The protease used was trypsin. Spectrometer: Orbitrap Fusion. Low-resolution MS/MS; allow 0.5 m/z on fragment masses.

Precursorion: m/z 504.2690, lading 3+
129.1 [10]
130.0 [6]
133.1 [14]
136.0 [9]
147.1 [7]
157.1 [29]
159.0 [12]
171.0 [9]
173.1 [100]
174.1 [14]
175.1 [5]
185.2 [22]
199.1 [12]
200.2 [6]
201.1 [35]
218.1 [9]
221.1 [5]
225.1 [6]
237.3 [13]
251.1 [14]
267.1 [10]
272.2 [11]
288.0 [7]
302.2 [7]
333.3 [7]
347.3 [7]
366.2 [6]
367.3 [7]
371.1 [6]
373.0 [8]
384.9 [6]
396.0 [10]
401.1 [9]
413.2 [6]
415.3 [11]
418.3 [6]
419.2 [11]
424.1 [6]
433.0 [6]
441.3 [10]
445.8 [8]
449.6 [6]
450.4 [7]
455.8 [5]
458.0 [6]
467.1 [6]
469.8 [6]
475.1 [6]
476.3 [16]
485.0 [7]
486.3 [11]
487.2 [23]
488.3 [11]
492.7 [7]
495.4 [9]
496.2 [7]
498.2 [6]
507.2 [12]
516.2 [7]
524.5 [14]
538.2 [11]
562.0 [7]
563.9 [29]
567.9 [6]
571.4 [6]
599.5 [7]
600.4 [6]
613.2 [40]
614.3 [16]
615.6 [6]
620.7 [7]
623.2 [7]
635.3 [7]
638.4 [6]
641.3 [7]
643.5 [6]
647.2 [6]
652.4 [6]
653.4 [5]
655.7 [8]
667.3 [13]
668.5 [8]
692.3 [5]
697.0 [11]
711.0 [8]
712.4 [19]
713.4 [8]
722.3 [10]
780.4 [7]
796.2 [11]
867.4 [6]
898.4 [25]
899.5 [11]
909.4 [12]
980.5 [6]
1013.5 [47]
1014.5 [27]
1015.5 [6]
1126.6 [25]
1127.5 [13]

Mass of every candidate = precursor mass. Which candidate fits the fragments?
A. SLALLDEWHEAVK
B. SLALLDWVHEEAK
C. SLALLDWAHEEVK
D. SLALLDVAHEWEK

It is B, SLALLDWVHEEAK. Matched b and y ions stand at 17 for A, 20 for B, 16 for C and 15 for D.

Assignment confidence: almost certain
Marked peaks: {"y(1)": 147.1, "y(2)": 218.1, "y(3)": 347.3, "y(4)": 476.3, "y(5)": 613.2, "y(8)": 1013.5, "y(8)^2+": 507.2, "y(9)": 1126.6, "y(9)^2+": 563.9, "y(11)^2+": 655.7, "b(2)": 201.1, "b(3)": 272.2, "y(1)-18": 129.1, "a(2)": 173.1, "y(6) or y(12)^2+": 712.4, "y(7) or b(8)": 898.4, "W immonium": 159.0, "y(5) isotope": 614.3, "y(8) isotope": 1014.5, "y(9) isotope": 1127.5}